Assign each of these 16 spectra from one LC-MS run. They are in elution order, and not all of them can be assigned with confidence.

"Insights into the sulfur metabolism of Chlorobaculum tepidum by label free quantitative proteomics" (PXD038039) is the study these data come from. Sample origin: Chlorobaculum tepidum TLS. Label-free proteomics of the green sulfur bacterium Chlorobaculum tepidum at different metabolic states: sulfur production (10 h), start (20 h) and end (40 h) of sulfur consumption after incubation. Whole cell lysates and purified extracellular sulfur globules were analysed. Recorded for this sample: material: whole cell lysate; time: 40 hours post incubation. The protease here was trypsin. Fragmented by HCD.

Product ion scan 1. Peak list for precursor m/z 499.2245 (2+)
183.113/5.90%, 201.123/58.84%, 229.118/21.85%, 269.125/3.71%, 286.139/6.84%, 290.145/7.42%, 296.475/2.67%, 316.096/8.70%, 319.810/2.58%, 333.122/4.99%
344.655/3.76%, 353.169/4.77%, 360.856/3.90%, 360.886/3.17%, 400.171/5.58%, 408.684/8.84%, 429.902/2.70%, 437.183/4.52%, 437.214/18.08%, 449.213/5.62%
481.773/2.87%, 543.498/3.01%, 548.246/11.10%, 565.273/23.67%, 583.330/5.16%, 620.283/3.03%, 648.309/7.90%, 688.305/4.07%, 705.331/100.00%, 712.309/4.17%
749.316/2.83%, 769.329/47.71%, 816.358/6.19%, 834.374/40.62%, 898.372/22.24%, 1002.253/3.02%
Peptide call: VEGM(+15.99)QFDR [0.99]
Explained intensity: 80%
Cleavages seen: 6 of 7
Species: Chlorobaculum tepidum
Ion assignments:
* 201.123 = a(2)
* 229.118 = b(2)
* 286.139 = b(3)
* 290.145 = y(2)
* 333.122 = int. GM(+15.99)Q
* 437.214 = y(3)
* 548.246 = y(4)-NH3
* 565.273 = y(4)
* 648.309 = y(5)-CH4SO
* 705.331 = y(6)-CH4SO
* 712.309 = y(5)
* 769.329 = y(6)
* 834.374 = y(7)-CH4SO
* 898.372 = y(7)

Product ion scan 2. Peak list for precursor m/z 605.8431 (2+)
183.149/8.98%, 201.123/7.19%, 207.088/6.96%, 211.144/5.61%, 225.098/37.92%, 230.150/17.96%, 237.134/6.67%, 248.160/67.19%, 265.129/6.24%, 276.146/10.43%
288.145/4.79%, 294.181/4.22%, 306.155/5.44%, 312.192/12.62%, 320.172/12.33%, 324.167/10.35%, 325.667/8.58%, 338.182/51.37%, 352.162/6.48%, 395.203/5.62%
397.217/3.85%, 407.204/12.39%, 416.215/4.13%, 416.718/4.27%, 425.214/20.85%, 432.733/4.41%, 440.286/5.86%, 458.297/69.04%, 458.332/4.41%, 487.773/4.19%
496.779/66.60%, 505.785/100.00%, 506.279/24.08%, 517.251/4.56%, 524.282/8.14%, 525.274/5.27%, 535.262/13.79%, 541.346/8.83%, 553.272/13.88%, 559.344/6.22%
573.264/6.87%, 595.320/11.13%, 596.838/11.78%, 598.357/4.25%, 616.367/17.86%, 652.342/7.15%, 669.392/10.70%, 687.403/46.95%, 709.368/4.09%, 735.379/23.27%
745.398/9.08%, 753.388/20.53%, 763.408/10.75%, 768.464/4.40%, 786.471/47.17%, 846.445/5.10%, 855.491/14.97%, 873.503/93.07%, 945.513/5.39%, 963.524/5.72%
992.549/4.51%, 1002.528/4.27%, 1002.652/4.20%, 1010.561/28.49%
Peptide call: TVHSVAGTPITK [0.99]
Explained intensity: 84%
Cleavages seen: 8 of 11
Species: Chlorobaculum tepidum
Ion assignments:
* 183.149 = int. PI-CO
* 201.123 = b(2)
* 207.088 = int. HS-H2O
* 211.144 = int. PI
* 225.098 = int. HS
* 230.150 = y(2)-H2O
* 237.134 = int. VH
* 248.160 = y(2)
* 294.181 = int. TPI-H2O
* 306.155 = int. VHS-H2O
* 312.192 = int. TPI
* 320.172 = b(3)-H2O
* 324.167 = int. VHS
* 338.182 = b(3)
* 395.203 = int. HSVA
* 397.217 = a(4)
* 407.204 = b(4)-H2O
* 416.718 = b(9)-H2O 2+
* 425.214 = b(4)
* 440.286 = y(4)-H2O
* 458.297 = y(4)
* 496.779 = y(10)-H2O 2+
* 505.785 = y(10) 2+
* 524.282 = b(5)
* 559.344 = y(5)
* 595.320 = b(6)
* 596.838 = parent-H2O 2+
* 598.357 = y(6)-H2O
* 616.367 = y(6)
* 652.342 = b(7)
* 669.392 = y(7)-H2O
* 687.403 = y(7)
* 735.379 = b(8)-H2O
* 753.388 = b(8)
* 768.464 = y(8)-H2O
* 786.471 = y(8)
* 855.491 = y(9)-H2O
* 873.503 = y(9)
* 945.513 = b(10)-H2O
* 963.524 = b(10)
* 992.549 = y(10)-H2O
* 1010.561 = y(10)

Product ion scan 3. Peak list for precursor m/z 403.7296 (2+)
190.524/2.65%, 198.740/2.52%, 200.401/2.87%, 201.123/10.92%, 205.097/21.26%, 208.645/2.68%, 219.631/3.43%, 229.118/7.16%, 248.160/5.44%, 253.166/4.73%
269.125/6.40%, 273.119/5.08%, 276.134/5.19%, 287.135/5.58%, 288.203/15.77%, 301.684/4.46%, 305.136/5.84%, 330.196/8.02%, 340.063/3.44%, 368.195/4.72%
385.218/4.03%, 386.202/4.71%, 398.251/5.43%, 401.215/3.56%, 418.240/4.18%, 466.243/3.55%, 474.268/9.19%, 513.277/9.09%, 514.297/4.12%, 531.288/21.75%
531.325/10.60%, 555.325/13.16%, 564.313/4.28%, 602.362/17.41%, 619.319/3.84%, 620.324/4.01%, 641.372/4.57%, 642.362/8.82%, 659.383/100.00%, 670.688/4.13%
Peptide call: FGALRDK [0.95]
Explained intensity: 55%
Cleavages seen: 4 of 6
Species: Chlorobaculum tepidum
Ion assignments:
* 205.097 = b(2)
* 276.134 = b(3)
* 301.684 = y(5) 2+
* 330.196 = y(6) 2+
* 385.218 = int. LRD
* 398.251 = int. GALR
* 401.215 = y(3)-NH3
* 418.240 = y(3)
* 514.297 = y(4)-NH3
* 531.325 = y(4)
* 602.362 = y(5)
* 641.372 = y(6)-H2O
* 642.362 = y(6)-NH3
* 659.383 = y(6)

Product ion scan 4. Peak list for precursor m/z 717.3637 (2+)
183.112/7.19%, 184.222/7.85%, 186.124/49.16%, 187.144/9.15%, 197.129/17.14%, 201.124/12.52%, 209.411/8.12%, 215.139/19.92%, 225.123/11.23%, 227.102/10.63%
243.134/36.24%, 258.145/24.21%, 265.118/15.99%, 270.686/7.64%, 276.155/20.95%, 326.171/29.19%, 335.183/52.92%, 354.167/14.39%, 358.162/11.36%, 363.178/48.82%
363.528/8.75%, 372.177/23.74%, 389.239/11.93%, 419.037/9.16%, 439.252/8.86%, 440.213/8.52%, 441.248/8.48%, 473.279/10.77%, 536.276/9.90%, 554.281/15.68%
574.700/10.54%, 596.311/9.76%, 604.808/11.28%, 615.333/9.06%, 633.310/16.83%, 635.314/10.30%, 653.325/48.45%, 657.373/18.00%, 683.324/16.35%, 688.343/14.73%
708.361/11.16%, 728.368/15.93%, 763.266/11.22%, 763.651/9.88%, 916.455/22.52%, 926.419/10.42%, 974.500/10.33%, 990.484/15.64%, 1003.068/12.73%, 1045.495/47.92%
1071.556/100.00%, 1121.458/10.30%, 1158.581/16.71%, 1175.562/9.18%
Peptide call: GPAHPEVIDEIEK [0.99]
Explained intensity: 55%
Cleavages seen: 8 of 12
Species: Chlorobaculum tepidum
Ion assignments:
* 258.145 = y(2)-H2O
* 276.155 = y(2)
* 326.171 = int. PEV
* 335.183 = a(4)
* 354.167 = int. EIE-H2O
* 358.162 = int. IDE
* 363.178 = b(4)
* 372.177 = int. EIE
* 389.239 = y(3)
* 439.252 = int. PEVI
* 536.276 = y(9) 2+
* 554.281 = int. PEVID
* 604.808 = y(10) 2+
* 633.310 = y(5)
* 635.314 = b(12)-H2O 2+
* 683.324 = int. PEVIDE
* 688.343 = b(7)
* 708.361 = parent-H2O 2+
* 916.455 = b(9)
* 974.500 = y(8)
* 1045.495 = b(10)
* 1071.556 = y(9)
* 1158.581 = b(11)

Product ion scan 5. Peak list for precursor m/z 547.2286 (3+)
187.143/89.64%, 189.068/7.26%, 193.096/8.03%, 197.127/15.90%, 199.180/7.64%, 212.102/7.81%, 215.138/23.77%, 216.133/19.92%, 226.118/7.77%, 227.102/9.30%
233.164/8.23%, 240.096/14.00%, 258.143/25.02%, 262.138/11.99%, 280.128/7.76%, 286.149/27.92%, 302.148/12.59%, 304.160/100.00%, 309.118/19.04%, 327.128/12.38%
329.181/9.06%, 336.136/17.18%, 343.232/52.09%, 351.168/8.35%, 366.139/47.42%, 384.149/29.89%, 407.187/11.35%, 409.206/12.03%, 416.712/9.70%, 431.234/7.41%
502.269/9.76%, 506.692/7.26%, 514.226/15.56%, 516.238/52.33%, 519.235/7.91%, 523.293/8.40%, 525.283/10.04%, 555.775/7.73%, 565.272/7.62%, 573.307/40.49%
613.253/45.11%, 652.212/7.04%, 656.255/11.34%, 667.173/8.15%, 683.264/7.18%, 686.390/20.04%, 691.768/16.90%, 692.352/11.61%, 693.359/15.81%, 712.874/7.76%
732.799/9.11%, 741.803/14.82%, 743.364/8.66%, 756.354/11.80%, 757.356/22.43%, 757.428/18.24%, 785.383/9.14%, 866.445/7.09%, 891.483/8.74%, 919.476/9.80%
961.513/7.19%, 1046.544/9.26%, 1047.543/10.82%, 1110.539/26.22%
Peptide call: unidentified

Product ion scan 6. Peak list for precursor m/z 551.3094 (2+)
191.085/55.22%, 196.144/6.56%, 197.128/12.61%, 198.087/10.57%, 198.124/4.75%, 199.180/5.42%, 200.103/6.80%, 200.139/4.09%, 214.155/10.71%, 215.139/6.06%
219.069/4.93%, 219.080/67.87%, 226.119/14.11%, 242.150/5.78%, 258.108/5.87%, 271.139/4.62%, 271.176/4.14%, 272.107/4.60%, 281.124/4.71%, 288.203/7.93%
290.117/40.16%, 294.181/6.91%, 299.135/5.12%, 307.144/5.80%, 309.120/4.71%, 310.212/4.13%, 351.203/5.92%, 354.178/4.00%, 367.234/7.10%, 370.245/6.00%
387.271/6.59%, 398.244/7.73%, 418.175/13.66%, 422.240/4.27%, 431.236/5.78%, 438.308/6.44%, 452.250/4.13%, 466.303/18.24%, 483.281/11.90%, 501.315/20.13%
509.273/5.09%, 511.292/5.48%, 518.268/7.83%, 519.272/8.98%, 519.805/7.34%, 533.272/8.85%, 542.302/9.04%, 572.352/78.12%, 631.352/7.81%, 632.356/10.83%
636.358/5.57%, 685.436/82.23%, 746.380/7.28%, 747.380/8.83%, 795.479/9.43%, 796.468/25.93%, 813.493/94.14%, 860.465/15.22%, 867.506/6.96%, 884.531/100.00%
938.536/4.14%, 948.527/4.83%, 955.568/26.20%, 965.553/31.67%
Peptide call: QLLDLSAANR with an M+1 precursor [0.75]; alternatively none of these [0.25]
Ion assignments:
* 214.155 = a(2)
* 242.150 = b(2)
* 431.236 = y(4)
* 452.250 = b(4)-H2O
* 518.268 = y(5)
* 519.272 = y(5) isotope
* 631.352 = y(6)
* 632.356 = y(6) isotope
* 746.380 = y(7)
* 747.380 = y(7) isotope

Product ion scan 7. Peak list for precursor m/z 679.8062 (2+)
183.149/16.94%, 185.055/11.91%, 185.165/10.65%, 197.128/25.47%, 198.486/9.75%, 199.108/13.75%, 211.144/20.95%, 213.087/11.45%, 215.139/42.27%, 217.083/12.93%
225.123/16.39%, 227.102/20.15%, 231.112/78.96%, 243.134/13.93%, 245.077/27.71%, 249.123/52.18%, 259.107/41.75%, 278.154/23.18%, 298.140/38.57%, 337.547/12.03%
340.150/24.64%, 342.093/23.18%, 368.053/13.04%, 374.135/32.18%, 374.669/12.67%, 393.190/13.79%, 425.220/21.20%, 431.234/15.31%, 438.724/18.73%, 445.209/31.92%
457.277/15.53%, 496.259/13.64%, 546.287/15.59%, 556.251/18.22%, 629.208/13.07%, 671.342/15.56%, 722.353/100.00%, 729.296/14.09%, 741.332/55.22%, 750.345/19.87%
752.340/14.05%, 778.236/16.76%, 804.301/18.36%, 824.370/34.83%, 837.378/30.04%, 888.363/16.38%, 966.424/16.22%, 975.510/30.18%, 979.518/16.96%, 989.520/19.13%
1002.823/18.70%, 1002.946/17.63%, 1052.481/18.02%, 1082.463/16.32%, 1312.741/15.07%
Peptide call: ELDLM(+15.99)NAYW(+31.99)R [0.90]
Explained intensity: 21%
Cleavages seen: 5 of 9
Species: Chlorobaculum tepidum
Ion assignments:
* 215.139 = a(2)
* 225.123 = b(2)-H2O
* 243.134 = b(2)
* 340.150 = b(3)-H2O
* 393.190 = y(2)
* 556.251 = y(3)
* 741.332 = y(5)
* 824.370 = y(6)-CH4SO
* 888.363 = y(6)
* 966.424 = b(8)
* 1052.481 = y(8)-CH4SO

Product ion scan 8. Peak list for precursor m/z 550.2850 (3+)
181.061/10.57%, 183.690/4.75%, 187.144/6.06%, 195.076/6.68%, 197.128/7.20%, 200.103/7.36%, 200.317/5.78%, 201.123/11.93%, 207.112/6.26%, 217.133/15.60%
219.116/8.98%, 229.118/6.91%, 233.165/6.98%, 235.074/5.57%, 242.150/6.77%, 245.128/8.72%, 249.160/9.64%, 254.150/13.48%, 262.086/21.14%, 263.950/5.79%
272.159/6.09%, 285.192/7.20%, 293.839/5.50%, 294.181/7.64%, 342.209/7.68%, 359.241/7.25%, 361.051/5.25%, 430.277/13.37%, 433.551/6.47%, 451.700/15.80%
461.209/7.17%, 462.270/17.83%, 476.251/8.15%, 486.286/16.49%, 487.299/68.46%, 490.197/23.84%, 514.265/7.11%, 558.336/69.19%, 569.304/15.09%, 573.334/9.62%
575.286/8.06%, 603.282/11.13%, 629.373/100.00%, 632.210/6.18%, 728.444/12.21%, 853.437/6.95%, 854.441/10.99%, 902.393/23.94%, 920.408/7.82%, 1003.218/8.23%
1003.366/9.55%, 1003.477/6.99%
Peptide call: NM(+15.99)LDLSETVAAGALAR with an M+1 precursor [0.99]
Explained intensity: 59%
Cleavages seen: 9 of 15
Species: Chlorobaculum tepidum
Ion assignments:
* 200.103 = int. AAG
* 201.123 = int. LS
* 229.118 = int. LD
* 242.150 = int. VAA
* 254.150 = int. TVA-H2O
* 262.086 = b(2)
* 272.159 = int. TVA
* 359.241 = y(3)
* 430.277 = y(4)
* 487.299 = y(5)
* 490.197 = b(4)
* 558.336 = y(6)
* 575.286 = a(5)
* 603.282 = b(5)
* 629.373 = y(7)
* 728.444 = y(8)
* 902.393 = b(8)-H2O
* 920.408 = b(8)

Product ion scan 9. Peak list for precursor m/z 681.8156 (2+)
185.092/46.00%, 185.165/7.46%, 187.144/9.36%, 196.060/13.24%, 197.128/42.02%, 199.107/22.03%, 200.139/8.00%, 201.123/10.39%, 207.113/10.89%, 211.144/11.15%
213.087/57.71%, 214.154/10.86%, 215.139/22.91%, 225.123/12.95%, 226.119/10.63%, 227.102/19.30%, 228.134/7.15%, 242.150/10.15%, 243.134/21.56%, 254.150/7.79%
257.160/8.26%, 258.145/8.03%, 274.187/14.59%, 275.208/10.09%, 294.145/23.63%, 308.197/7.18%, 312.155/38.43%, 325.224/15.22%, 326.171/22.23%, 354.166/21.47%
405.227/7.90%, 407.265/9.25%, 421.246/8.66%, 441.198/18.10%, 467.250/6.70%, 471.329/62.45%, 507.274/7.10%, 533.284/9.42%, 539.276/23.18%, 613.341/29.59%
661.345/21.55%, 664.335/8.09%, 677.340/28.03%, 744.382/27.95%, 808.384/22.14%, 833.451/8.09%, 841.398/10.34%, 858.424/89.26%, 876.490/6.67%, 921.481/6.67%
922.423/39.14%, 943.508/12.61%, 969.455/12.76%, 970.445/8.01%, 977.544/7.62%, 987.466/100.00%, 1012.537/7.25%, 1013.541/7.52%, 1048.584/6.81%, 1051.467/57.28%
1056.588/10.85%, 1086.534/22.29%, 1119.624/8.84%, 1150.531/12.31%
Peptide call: DPVENM(+15.99)GAQMVR [0.90]
Explained intensity: 51%
Cleavages seen: 8 of 11
Species: Chlorobaculum tepidum
Ion assignments:
* 185.092 = a(2)
* 213.087 = b(2)
* 257.160 = y(2)-NH3
* 274.187 = y(2)
* 294.145 = b(3)-H2O
* 312.155 = b(3)
* 326.171 = int. PVE
* 405.227 = y(3)
* 441.198 = b(4)
* 533.284 = y(4)
* 661.345 = y(6)
* 744.382 = y(7)-CH4SO
* 808.384 = y(7)
* 858.424 = y(8)-CH4SO
* 922.423 = y(8)
* 987.466 = y(9)-CH4SO
* 1051.467 = y(9)
* 1086.534 = y(10)-CH4SO
* 1150.531 = y(10)

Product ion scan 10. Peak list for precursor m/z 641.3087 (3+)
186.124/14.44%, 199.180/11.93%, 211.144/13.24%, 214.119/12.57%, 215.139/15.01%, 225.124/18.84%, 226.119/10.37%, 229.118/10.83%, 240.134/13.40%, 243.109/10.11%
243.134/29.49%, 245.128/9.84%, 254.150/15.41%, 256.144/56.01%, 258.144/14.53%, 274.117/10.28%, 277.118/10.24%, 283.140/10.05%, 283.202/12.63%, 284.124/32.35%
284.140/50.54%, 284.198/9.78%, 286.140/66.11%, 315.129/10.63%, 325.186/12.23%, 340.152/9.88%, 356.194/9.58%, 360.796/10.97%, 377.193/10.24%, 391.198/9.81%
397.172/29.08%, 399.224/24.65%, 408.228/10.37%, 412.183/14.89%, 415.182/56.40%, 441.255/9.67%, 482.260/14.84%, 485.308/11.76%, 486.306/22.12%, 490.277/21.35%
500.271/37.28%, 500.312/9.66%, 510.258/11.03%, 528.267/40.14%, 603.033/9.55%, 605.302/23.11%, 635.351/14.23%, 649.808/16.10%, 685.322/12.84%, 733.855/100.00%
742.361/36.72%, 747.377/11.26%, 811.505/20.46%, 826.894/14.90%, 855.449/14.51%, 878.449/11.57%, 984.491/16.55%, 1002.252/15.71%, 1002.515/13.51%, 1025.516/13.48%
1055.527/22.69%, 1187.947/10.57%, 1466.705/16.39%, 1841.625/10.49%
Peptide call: TAPWPANEAELHDLW(+15.99)R [0.75]; alternatively none of these [0.25]
Ion assignments:
* 283.140 = int. PAN
* 315.129 = int. ANE
* 377.193 = y(2)
* 412.183 = int. PANE
* 490.277 = y(3)
* 528.267 = y(8) 2+
* 605.302 = y(4)
* 649.808 = y(10) 2+
* 685.322 = y(11) 2+
* 733.855 = y(12) 2+
* 742.361 = y(5)
* 826.894 = y(13) 2+
* 855.449 = y(6)
* 984.491 = y(7)
* 1055.527 = y(8)
* 1466.705 = y(12)

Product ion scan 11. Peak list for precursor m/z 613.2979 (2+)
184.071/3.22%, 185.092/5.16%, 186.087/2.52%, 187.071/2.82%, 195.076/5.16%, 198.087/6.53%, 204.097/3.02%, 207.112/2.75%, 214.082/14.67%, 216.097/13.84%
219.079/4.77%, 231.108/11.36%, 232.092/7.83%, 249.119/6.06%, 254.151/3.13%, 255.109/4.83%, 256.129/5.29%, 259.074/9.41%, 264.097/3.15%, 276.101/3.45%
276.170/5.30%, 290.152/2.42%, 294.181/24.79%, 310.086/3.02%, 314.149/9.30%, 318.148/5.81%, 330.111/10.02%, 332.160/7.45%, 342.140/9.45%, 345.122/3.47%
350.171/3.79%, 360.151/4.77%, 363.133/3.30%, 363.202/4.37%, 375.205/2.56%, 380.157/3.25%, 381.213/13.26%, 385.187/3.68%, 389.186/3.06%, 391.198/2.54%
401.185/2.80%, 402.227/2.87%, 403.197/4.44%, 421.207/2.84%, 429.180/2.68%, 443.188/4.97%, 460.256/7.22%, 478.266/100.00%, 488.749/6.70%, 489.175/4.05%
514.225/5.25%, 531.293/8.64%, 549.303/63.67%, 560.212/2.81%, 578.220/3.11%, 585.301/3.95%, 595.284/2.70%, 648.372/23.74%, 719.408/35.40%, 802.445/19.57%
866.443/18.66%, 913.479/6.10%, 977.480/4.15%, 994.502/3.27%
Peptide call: SGSQM(+15.99)AVAPSFK [0.99]
Explained intensity: 81%
Cleavages seen: 8 of 11
Species: Chlorobaculum tepidum
Ion assignments:
* 185.092 = int. PS
* 198.087 = int. SQ-H2O
* 204.097 = a(3)
* 214.082 = b(3)-H2O
* 216.097 = int. SQ
* 219.079 = int. M(+15.99)A
* 232.092 = b(3)
* 256.129 = int. APS
* 276.101 = int. QM(+15.99)
* 276.170 = y(2)-H2O
* 294.181 = y(2)
* 314.149 = int. PSF-H2O
* 318.148 = int. M(+15.99)AV
* 332.160 = int. PSF
* 342.140 = b(4)-H2O
* 345.122 = int. SQM(+15.99)-H2O
* 360.151 = b(4)
* 363.133 = int. SQM(+15.99)
* 363.202 = y(3)-H2O
* 381.213 = y(3)
* 389.186 = int. M(+15.99)AVA
* 403.197 = int. APSF
* 443.188 = b(5)-CH4SO
* 460.256 = y(4)-H2O
* 478.266 = y(4)
* 488.749 = y(9)-H2O 2+
* 489.175 = b(5)-H2O
* 514.225 = b(6)-CH4SO
* 531.293 = y(5)-H2O
* 549.303 = y(5)
* 560.212 = b(6)-H2O
* 578.220 = b(6)
* 648.372 = y(6)
* 719.408 = y(7)
* 802.445 = y(8)-CH4SO
* 866.443 = y(8)
* 977.480 = y(9)-NH3
* 994.502 = y(9)

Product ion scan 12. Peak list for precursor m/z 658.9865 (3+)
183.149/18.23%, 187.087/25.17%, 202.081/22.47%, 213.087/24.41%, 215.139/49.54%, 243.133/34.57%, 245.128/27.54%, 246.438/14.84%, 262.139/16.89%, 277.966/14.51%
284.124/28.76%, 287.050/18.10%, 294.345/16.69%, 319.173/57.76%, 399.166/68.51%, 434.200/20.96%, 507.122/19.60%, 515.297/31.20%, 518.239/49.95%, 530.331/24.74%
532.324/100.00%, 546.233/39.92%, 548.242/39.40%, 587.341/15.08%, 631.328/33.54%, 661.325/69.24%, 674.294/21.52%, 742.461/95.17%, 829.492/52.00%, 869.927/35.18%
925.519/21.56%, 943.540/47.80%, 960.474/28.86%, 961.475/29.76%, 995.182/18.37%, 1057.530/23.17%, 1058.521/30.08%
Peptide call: IEPFWGDAPGELLNDGSR with an M+2 precursor [0.90]
Explained intensity: 34%
Cleavages seen: 7 of 17
Species: Chlorobaculum tepidum
Ion assignments:
* 215.139 = a(2)
* 243.133 = b(2)
* 245.128 = y(2)-NH3
* 284.124 = int. DAP
* 319.173 = y(3)
* 434.200 = y(4)
* 548.242 = y(5)
* 661.325 = y(6)
* 674.294 = int. PFWGDA
* 960.474 = y(9)
* 961.475 = y(9) isotope
* 1057.530 = y(10)

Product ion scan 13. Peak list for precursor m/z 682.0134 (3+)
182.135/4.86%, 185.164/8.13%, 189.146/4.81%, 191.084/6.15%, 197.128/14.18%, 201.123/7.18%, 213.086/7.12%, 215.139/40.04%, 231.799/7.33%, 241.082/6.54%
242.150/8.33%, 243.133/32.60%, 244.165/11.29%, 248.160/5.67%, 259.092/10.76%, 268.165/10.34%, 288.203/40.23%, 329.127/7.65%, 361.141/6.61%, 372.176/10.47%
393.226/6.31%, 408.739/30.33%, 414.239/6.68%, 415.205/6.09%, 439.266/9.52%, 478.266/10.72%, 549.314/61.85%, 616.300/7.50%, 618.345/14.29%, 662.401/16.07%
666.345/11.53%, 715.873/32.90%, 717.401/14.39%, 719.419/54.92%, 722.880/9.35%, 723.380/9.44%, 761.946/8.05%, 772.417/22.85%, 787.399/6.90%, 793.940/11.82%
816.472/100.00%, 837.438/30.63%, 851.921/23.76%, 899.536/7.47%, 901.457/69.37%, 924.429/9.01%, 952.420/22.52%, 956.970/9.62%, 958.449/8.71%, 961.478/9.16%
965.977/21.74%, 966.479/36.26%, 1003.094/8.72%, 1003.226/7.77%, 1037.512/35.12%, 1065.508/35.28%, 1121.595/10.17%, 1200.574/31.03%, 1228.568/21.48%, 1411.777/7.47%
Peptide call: none found

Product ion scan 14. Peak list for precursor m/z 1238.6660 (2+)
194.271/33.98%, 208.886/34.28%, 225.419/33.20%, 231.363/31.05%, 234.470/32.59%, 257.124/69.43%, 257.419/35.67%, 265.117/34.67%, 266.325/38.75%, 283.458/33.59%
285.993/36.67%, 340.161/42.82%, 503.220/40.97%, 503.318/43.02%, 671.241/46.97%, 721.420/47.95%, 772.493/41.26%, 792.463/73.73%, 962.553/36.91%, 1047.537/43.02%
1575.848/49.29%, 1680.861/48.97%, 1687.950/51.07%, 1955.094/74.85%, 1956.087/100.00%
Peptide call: AGQTYPAVLNAANEIAVAAFLDKK with an M+1 precursor [0.90]
Explained intensity: 53%
Cleavages seen: 7 of 23
Species: Chlorobaculum tepidum
Ion assignments:
* 257.124 = b(3)
* 265.117 = int. TY
* 340.161 = b(4)-H2O
* 503.220 = b(5)-H2O
* 503.318 = y(4)
* 721.420 = y(6)
* 792.463 = y(7)
* 962.553 = y(9)
* 1687.950 = y(16)
* 1955.094 = y(19)
* 1956.087 = y(19) isotope

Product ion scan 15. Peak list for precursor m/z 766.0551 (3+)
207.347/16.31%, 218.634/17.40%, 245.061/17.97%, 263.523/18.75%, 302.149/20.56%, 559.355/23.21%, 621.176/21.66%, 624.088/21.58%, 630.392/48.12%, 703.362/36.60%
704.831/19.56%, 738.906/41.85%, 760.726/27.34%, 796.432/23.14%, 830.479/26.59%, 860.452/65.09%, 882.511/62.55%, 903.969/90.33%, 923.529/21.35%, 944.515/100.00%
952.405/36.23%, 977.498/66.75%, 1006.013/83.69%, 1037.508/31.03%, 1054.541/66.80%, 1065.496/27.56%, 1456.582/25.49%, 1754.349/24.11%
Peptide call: STPGFSGADLANLVNEAALLASR with a sodium ion in place of a proton (+21.982 Da); the site is not settled [0.40]; alternatively none of these [0.60]
Ion assignments:
* 302.149 = int. PGF
* 559.355 = y(5)
* 630.392 = y(6)
* 703.362 = y(21) 3+
* 830.479 = y(8)
* 860.452 = y(17) 2+
* 903.969 = y(18) 2+
* 944.515 = y(9)
* 977.498 = y(19) 2+
* 1006.013 = y(20) 2+
* 1054.541 = y(21) 2+

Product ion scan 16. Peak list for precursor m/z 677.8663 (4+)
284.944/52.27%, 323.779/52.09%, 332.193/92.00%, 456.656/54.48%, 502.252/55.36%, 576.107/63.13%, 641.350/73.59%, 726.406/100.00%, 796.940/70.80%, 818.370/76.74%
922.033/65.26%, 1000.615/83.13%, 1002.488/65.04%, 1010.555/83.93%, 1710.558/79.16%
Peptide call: LGSDNPYAIAIAAVAGNVSHLLLDGQK with an M+1 precursor [0.60]; alternatively none of these [0.40]
Ion assignments:
* 332.193 = y(3)
* 796.940 = y(16) 2+
* 818.370 = b(8)
* 1002.488 = b(10)
* 1010.555 = y(9)